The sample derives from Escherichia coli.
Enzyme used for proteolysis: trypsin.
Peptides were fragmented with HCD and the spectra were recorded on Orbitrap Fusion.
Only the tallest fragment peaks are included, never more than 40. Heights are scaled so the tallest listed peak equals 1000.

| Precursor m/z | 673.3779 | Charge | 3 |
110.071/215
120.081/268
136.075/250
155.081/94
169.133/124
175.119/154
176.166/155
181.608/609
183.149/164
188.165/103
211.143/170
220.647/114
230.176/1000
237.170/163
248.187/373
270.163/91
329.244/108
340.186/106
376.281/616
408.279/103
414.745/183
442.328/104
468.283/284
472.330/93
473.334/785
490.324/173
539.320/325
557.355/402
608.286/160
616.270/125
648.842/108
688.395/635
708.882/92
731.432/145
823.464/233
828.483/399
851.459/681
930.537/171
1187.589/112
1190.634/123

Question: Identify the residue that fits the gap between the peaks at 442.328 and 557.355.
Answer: The residue matching the gap of 115.027 is aspartate (D), residue mass 115.027.

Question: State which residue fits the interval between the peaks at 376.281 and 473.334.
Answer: Observed difference: 97.053. Matching residue: proline (P). Residue mass: 97.053.

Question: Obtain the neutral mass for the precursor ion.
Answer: 2017.112 Da; that is (m/z − 1.00728) times 3.

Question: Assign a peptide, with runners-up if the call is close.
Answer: [TMT6plex]-VIDMYPLEPGSNPK[TMT6plex], probability 99%

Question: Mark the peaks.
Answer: 136.08 [Imm-Y] | 155.08 [int. PG] | 237.17 [y2^2] | 329.24 [b1] | 376.28 [y1] | 414.75 [y6^2] | 442.33 [b2] | 473.33 [y2] | 557.36 [b3] | 688.40 [b4] | 731.43 [y5] | 823.46 [a5] | 828.48 [y6] | 851.46 [b5] | 1190.63 [b8]

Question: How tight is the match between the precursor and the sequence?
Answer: m/z (calc) = 673.3726; error = +7.9 ppm.

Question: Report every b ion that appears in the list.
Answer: b1, b2, b3, b4, b5 and b8.